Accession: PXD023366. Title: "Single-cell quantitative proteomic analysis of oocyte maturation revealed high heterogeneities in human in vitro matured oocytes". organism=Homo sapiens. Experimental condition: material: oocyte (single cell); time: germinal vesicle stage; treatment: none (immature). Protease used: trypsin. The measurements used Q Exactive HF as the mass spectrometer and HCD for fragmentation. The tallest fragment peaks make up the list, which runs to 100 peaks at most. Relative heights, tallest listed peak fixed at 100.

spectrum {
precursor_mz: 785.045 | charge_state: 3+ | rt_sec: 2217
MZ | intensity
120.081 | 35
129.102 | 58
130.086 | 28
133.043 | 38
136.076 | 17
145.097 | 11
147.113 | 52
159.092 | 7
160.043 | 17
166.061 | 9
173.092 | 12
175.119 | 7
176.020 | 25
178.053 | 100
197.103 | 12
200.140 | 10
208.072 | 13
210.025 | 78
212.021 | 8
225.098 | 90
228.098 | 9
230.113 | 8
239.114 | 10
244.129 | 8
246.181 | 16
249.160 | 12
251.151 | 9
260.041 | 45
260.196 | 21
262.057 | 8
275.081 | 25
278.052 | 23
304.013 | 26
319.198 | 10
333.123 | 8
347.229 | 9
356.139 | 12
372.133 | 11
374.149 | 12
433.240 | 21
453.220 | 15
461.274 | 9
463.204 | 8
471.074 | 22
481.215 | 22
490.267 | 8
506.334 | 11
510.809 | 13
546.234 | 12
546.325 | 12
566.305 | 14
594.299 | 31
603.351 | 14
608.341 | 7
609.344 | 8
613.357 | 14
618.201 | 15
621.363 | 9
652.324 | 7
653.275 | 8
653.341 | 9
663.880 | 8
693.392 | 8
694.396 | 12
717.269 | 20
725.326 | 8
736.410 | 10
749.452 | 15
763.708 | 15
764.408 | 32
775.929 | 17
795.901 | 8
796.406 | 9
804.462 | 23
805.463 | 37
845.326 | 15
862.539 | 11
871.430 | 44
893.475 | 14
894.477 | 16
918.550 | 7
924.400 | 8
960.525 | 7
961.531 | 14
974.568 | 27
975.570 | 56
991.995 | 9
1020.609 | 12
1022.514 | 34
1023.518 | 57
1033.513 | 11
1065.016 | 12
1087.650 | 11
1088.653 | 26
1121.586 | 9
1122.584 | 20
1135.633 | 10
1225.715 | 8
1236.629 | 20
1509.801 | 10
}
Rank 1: SHMM[+15.9949]DVQGSTQDSAIKDFVLK
ID confidence: moderate
Other candidates: SHM[+15.9949]MDVQGSTQDSAIKDFVLK [very low]
Taxon: Homo sapiens
Annotation (best match): [(147.113, "y1 +K"), (260.196, "y2 +L"), (506.334, "y4 +FV"), (621.363, "y5 +D"), (749.452, "y6 +K"), (862.539, "y7 +I"), (1020.609, "y9 +SA"), (510.809, "y9++"), (1135.633, "y10 +D"), (1065.016, "y19++"), (225.098, "b2 +SH"), (356.139, "b3 +M"), (618.201, "b5 +M[+15.9949]D"), (717.269, "b6 +V"), (845.326, "b7 +Q"), (924.400, "b17++"), (129.102, "y1-H2O"), (130.086, "y1-NH3"), (603.351, "y5-H2O"), (653.275, "b6-CH4SO"), (197.103, "a2"), (763.708, "parent-CH4SO+++"), (490.267, "int. KDFV"), (120.081, "imm F")]
Further peaks fit a co-eluting peptide: GGQTHLGLPVFNTVK, charge 2, m/z 784.44; its peaks: y2 246.181, y3 347.229, y4 461.274, b5 481.215, b6 594.299, y5 608.341, b8 764.408, y7 804.462, b10 960.525, y9 974.568, y10 1087.650